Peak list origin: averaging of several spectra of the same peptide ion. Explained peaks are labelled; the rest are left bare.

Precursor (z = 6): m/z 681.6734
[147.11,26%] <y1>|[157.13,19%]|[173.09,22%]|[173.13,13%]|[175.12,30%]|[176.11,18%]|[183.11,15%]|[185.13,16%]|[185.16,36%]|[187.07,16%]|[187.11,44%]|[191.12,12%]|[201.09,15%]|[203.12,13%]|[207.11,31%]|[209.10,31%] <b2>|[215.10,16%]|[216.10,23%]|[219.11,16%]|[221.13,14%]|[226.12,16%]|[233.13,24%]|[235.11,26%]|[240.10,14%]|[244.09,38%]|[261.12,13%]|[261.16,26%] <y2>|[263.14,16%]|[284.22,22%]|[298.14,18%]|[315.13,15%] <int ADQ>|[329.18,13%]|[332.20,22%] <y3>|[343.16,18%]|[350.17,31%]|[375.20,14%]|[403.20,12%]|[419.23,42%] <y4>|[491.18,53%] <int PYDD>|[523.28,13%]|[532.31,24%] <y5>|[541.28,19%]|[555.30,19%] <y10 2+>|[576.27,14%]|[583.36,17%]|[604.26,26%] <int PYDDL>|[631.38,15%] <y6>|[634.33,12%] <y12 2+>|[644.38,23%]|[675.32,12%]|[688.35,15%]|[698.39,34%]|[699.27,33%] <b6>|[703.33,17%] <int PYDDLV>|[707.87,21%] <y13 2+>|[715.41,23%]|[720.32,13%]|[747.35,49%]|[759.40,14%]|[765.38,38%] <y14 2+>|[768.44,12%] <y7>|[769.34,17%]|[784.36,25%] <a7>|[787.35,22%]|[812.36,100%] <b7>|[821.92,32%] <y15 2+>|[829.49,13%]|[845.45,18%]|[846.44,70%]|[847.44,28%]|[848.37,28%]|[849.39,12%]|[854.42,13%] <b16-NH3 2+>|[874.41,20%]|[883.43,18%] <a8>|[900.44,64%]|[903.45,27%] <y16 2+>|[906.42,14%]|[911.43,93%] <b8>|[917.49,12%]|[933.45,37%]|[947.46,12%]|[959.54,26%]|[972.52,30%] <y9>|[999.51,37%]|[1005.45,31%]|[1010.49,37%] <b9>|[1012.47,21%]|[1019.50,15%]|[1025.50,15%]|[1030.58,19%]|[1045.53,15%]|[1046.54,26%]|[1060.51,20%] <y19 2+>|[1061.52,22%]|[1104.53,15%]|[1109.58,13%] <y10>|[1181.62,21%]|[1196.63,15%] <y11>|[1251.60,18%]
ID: AHPYDDLVVLDVTASQQLADQYLDFASHGFHVISANK (almost certain)
Modified residues: none | Matched intensity: 36% | Organism: Escherichia coli

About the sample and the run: Organism(s): Escherichia coli. Acquired with HCD fragmentation.